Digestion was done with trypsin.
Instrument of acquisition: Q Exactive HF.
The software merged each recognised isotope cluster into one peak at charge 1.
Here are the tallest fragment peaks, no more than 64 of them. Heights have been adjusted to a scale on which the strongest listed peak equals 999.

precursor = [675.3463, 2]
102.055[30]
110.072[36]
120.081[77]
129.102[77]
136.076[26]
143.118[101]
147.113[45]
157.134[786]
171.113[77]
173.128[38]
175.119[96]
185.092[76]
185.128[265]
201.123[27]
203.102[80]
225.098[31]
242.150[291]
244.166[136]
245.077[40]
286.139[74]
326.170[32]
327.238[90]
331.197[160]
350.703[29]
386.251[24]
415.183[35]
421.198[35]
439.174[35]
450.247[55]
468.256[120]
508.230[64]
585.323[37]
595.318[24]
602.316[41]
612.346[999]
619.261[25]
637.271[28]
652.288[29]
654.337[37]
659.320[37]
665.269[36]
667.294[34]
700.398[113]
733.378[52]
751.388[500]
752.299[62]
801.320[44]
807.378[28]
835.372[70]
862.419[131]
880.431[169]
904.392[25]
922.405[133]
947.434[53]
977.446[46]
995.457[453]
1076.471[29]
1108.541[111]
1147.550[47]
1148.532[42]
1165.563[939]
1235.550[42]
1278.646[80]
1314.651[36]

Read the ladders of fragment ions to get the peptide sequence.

The precursor at m/z 675.3463 with charge 2+ has a neutral mass of 1348.678 Da.

y ladder, read from the C-terminal end, beginning with water plus a proton (19.018):
y1 147.113: +128.095 = K
y2 244.166: +97.053 = P
y3 331.197: +87.031 = S
y4 468.256: +137.059 = H
y5 654.337: +186.081 = W
y6 751.388: +97.051 = P
y7 880.431: +129.043 = E
y8 995.457: +115.026 = D
y9 1108.541: +113.084 = L/I
y10 1165.563: +57.022 = G
y11 1278.646: +113.083 = L/I
Difference between MH+ and the last y ion: 71.04 = A

b ions read from the N-terminal end; the starting point is a proton (1.007):
b2 185.128: +184.121 = a gap (could be A + L/I, in either order)
b3 242.150: +57.022 = G

We match the spectrum to AIGLDEPWHSPK, calculated mass 1348.678 Da. The steps do not tell L from I, so the letters chosen there are not shown by the ladders.

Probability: 0.99
Annotated peaks: 147.113: y1 | 244.166: y2 | 331.197: y3 | 468.256: y4 | 654.337: y5 | 751.388: y6 | 880.431: y7 | 995.457: y8 | 1108.541: y9 | 1165.563: y10 | 1278.646: y11 | 185.128: b2 | 242.150: b3 | 129.102: y1-H2O | 450.247: y4-H2O | 733.378: y6-H2O | 862.419: y7-H2O | 977.446: y8-H2O | 1147.550: y10-H2O | 1148.532: y10-NH3 | 157.134: a2 | 143.118: internal-IG-CO | 171.113: internal-IG | 185.092: internal-SP | 225.098: internal-HS | 245.077: internal-DE | 286.139: internal-GLD | 415.183: internal-GLDE | 421.198: internal-PWH | 508.230: internal-PWHS | 102.055: imm E | 110.072: imm H